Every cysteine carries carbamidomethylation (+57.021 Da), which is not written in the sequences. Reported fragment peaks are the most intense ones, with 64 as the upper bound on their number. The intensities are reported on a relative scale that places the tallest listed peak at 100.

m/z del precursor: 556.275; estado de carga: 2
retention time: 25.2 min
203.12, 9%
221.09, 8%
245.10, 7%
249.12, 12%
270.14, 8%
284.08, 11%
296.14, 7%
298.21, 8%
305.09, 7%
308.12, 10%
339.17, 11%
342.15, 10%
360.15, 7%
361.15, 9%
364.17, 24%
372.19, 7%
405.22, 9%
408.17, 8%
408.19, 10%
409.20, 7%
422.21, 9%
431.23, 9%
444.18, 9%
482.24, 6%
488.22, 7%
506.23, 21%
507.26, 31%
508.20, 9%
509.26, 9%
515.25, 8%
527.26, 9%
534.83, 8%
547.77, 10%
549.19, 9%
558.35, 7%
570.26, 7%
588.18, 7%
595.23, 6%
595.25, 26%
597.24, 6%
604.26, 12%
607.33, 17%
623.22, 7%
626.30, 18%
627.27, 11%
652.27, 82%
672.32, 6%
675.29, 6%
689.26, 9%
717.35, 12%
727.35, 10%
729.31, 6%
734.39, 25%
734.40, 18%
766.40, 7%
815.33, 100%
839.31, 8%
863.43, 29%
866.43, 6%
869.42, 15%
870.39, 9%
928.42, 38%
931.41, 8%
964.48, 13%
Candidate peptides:
  FTEQVVCTK: 0.99
PTMs: only the fixed ones
Elemental formula: C48H78N12O16S
Calculated mass: 1110.5379 Da
Matched intensity: 19%
Bonds covered: 6 of 8
Fragment matches: 249.12 b2, 408.19 y3, 488.22 b4-H2O, 506.23 b4, 507.26 y4, 547.77 prec-NH3++, 717.35 y6-NH3, 734.39 y6, 863.43 y7, 964.48 y8

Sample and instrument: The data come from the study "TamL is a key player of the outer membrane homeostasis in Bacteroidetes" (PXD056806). This one is from Flavobacterium johnsoniae. Sample details: medium: CYE medium. Enzymatic digestion was performed using trypsin. Source instrument: timsTOF Pro.